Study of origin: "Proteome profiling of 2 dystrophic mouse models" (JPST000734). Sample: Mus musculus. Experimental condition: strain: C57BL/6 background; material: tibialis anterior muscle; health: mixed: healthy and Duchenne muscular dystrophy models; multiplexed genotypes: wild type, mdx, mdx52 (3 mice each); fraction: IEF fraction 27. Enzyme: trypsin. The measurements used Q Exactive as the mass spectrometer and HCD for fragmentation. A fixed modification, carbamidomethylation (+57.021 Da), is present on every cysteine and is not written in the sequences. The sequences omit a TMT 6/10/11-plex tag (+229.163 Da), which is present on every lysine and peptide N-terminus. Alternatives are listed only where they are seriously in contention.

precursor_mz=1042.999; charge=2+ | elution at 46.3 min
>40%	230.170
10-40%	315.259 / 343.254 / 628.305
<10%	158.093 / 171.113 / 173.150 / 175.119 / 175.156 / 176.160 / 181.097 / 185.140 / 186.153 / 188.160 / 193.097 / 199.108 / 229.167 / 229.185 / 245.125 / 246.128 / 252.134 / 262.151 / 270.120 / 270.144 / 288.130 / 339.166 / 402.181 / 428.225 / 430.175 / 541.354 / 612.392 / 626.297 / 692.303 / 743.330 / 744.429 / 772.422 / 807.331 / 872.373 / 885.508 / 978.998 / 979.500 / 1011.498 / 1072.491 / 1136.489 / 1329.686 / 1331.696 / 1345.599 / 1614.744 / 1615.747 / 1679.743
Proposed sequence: IPTACITVEDAEM[Oxidation]M[Oxidation]SR
Match probability: 99%
PTMs: oxidation on M13 and oxidation on M14
Chemical formula: C82[13C]4H146N21[15N]O31S3
Bonds covered: 8 of 15
Protein match: Carboxypeptidase Q (Cpq, Q9WVJ3)
Protein positions: 227-242
Taxon: Mus musculus
Precursor neutral mass: 2083.983 Da
Stretches of unproven order: P2-T3, T7-D10, A11-M14
What each peak is:
- y1, 175.119
- y2, 262.151
- b1, 343.254
- b3, 541.354
- b4, 612.392
- b5, 772.422
- b6, 885.508
- b10, 1329.686
- y1-NH3, 158.093
- y2-NH3, 245.125
- y6-CH4SO, 692.303
- y7-CH4SO, 807.331
- y10-CH4SO, 1136.489
- a1, 315.259
- a5, 744.429
- internal PTA-H2O, 252.134
- internal PTA, 270.144
- internal PTAC, 430.175
- tag ion, 230.170